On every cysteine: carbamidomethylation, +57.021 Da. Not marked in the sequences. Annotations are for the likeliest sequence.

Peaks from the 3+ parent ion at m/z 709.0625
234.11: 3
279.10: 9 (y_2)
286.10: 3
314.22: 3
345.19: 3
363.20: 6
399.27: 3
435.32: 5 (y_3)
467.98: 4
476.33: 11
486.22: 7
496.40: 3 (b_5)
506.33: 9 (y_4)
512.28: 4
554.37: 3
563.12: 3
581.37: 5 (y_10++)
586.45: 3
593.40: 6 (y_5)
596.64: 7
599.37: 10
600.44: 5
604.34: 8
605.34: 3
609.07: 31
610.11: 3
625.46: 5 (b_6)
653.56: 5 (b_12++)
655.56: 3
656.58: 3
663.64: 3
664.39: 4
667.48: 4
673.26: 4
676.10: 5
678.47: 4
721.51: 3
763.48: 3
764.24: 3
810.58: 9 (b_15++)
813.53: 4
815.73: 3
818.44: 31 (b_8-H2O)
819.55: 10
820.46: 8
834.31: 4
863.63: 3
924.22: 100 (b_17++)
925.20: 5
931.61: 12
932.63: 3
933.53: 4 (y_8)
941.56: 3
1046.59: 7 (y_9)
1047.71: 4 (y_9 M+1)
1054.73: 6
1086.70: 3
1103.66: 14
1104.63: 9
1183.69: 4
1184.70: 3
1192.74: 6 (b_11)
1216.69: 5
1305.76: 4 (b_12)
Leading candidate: VIVAIENPQDIIVQSARPY
Reliability: almost certain
Not ruled out: nothing close
PTMs: none; Molecular formula: C96H157N25O29; Calculated mass: 2124.1579 Da; Precursor mass error: +3.7 ppm; Intensity explained: 44%; Backbone bonds with an ion: 10 of 18; Precursor neutral mass: 2124.166 Da; Residues whose order the peaks leave open: V1-I5, N7-Q9, V13-Q14, P18-Y19

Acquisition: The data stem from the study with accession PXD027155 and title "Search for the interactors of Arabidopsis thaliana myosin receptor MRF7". Organism: Arabidopsis thaliana. Conditions of this sample: strain: Col-0; material: whole seedlings; genotype: overexpression of GFP-MRF7; treatment: GFP-Trap pull-down; time: 2 weeks; medium: half-strength MS agar; extract: GFP-Trap co-immunoprecipitate, in-gel trypsin digest. Peptides were produced with trypsin as the protease. Precursors were fragmented using CID; instrument: LTQ Orbitrap Velos. The fragment scans are low resolution (about ±0.5 m/z).